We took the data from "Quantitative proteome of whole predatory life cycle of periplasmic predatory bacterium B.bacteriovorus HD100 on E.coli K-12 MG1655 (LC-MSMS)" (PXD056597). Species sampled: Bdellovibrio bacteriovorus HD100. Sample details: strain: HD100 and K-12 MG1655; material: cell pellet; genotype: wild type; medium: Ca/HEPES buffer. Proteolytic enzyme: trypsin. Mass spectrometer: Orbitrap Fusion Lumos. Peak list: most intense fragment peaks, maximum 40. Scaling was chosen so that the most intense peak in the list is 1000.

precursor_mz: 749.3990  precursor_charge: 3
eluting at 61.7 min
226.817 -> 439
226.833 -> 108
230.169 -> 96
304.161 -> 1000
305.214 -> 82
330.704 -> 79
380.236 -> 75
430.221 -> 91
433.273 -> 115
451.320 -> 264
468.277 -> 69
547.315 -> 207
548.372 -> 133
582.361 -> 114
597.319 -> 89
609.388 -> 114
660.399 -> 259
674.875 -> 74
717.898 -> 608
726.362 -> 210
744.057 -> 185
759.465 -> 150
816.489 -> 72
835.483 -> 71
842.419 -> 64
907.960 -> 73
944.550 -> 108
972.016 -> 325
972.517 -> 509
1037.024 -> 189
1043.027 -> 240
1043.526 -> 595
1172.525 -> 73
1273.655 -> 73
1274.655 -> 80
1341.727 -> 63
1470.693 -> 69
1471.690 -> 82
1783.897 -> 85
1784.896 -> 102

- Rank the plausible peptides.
    [+304.2071]-QNLVGQLNSEIGNRDER (prob. 0.99)

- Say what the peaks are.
  304.161 (y2), 972.517 (b15(2+) M+1), 972.016 (b15(2+)), 660.399 (b3), 547.315 (b2), 759.465 (b4), 433.273 (b1), 944.550 (b6), 430.221 (y7(2+)), 305.214 (intact tag), 1471.690 (y13-NH3 M+1), 1172.525 (y10-NH3), 816.489 (b5), 1470.693 (y13-NH3)

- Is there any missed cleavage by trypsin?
  Yes, 1: after R14.

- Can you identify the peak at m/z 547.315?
  The signal at m/z 547.315 is annotated b2: the first 2 residues (QN), charge 1+.

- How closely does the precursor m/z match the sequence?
  Expected m/z 749.3985; deviation +0.7 ppm.